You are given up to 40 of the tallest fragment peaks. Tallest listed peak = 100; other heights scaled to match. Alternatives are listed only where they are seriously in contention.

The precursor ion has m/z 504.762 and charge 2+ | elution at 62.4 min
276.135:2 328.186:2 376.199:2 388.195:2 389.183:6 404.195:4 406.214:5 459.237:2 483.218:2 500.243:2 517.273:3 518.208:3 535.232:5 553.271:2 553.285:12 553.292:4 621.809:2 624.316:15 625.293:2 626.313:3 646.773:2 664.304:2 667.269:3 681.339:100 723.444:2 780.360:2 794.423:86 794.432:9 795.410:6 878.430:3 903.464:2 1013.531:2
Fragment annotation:
276.14: internal-FQ
328.19: b3
389.18: y3-NH3
404.20: internal-GAFQ
406.21: y3
553.29: y4
624.32: y5
664.30: y6-NH3
681.34: y6
794.42: y7
Possible identities:
#1 DVIGAFQMK, probability 0.99
Monoisotopic mass: 1007.5110 Da | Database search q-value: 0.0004 | Observed mass: 1007.509 Da | Order not shown by the fragments: D1-V2, Q7-K9

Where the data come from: Septimatrevirus and Pbunavirus phages were isolated and characterized for host range against carbapenem-resistant Pseudomonas aeruginosa, cytotoxicity and cocktail stability. Proteomics was used to characterize a purified phage preparation (virion proteins); a single run is deposited. Proteolysis: trypsin. Acquired on timsTOF HT.